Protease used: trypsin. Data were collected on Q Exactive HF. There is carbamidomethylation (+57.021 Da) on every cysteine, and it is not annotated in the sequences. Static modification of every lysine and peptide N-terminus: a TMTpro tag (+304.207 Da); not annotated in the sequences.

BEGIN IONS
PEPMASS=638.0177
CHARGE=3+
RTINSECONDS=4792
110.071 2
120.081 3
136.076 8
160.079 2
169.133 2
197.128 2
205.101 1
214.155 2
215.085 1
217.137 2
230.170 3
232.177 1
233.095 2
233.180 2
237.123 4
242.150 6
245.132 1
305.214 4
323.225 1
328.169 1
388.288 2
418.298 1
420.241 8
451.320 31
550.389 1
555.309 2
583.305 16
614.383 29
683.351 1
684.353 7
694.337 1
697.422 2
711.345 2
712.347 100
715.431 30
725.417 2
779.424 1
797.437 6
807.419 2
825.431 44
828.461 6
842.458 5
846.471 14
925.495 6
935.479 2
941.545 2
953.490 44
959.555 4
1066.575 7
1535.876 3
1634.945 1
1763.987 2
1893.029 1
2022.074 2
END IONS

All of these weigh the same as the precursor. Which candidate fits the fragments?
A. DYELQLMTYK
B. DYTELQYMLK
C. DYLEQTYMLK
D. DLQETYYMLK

Best fit: A
Ion matches (b and y): 11 for A, 4 for B, 6 for C and 2 for D.

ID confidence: 99%
Fragment matches: 136.076 [imm. Y], 205.101 [int. MT-CO], 214.155 [int. LQ-CO], 215.085 [int. MT-H2O], 217.137 [int. LM-CO], 233.095 [int. MT], 242.150 [int. LQ], 245.132 [int. LM], 305.214 [cleaved tag], 420.241 [b1], 451.320 [y1], 555.309 [a2], 583.305 [b2], 614.383 [y2], 684.353 [a3], 694.337 [b3-H2O], 697.422 [y3-H2O], 712.347 [b3], 715.431 [y3], 797.437 [a4], 807.419 [b4-H2O], 825.431 [b4], 828.461 [y4-H2O], 846.471 [y4], 925.495 [a5], 935.479 [b5-H2O], 941.545 [y5-H2O], 953.490 [b5], 959.555 [y5], 1066.575 [b6]